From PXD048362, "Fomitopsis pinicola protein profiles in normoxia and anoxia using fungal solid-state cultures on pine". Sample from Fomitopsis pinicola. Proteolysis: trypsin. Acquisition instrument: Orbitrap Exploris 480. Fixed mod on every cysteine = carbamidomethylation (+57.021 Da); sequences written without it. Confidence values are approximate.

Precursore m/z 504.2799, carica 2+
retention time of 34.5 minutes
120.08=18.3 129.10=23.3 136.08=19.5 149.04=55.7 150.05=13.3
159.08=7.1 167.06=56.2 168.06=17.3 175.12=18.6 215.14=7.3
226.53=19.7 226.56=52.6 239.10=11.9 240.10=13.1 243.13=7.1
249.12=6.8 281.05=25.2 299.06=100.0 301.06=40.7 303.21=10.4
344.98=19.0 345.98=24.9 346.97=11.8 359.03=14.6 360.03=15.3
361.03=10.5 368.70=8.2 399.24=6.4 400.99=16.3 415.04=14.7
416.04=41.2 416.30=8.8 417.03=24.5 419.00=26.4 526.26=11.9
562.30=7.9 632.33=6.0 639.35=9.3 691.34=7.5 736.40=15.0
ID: LGTPLYSTR
Confidence: 0.90
Modifications: none; Formula: C45H74N12O14; Monoisotopic mass: 1006.5447 Da; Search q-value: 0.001; Measured neutral mass: 1006.545 Da
Matched peaks:
  136.08 immonium Y
  175.12 y1+
  368.70 y6++
  526.26 y4+
  639.35 y5+
  736.40 y6+